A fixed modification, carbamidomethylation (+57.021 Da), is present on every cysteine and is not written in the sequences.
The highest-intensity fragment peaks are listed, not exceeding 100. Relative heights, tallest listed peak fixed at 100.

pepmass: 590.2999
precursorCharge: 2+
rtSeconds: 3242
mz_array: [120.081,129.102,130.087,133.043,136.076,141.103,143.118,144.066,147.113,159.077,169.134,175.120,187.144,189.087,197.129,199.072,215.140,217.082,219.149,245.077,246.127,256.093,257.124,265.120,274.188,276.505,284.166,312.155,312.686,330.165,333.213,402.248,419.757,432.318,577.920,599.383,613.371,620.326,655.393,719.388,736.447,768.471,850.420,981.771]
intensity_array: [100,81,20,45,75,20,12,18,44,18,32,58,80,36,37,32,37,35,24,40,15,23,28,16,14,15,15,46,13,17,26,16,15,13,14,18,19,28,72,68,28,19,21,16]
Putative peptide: DTLMVSAESVK
Estimated probability: 0.99
Other contenders: nothing close
Mods: none
Chemical formula: C49H86N12O19S
Precursor error: -0.0 ppm
Cleavages seen: 6 of 10
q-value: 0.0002
From protein: UDP-4-amino-4-deoxy-L-arabinose--oxoglutarate aminotransferase (arnB, B4ETL5)
Residues: 105-115
Neutral mass: 1178.585 Da
Order not shown by the fragments: D1-T2, S6-E8, S9-V10
Identified fragments: 129.102 (y(1)-H2O); 130.087 (y(1)-NH3); 147.113 (y(1)); 189.087 (a(2)); 199.072 (b(2)-H2O); 217.082 (b(2)); 312.155 (b(3)-H2O); 330.165 (b(3)); 333.213 (y(3)); 620.326 (y(6)); 719.388 (y(7)); 850.420 (y(8))

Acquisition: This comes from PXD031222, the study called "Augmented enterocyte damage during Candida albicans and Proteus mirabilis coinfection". Species listed for the study: Candida albicans and Proteus mirabilis HI4320. The peptides result from digestion with trypsin. The peptides were measured on Q Exactive HF.